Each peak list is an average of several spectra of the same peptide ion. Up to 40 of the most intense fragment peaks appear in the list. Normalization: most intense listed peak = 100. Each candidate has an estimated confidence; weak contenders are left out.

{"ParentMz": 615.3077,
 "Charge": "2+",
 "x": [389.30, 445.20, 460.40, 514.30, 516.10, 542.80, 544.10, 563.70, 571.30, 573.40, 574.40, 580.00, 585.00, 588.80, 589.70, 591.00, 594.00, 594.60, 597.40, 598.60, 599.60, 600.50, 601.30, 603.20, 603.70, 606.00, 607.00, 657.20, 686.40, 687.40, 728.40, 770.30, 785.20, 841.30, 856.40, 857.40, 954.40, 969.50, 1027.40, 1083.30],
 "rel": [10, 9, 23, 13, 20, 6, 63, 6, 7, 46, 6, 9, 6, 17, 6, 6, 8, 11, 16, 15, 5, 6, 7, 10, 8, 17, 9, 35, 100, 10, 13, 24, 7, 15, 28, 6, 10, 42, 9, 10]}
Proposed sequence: C[Pyro-carbamidomethyl]EDGVILALEK
Reliability: 99%
Calculated mass: 1228.6009 Da
Share of listed intensity explained: 52%
Cleavages seen: 6 of 10
Source protein: Probable proteasome subunit alpha type-7 (pre10, O59770)
Protein positions: 41-51
Organism: Schizosaccharomyces pombe
Fragment matches: y3 = 389.30, y5 = 573.40, y6 = 686.40, b4 = 445.20, b5 = 544.10, b6 = 657.20, b7 = 770.30, b8 = 841.30, b9 = 954.40, a5 = 516.10, y5 13C = 574.40, y6 13C = 687.40

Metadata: The biological material was derived from Schizosaccharomyces pombe. Fragmentation used: CID. Low-resolution MS/MS; allow 0.5 m/z on fragment masses.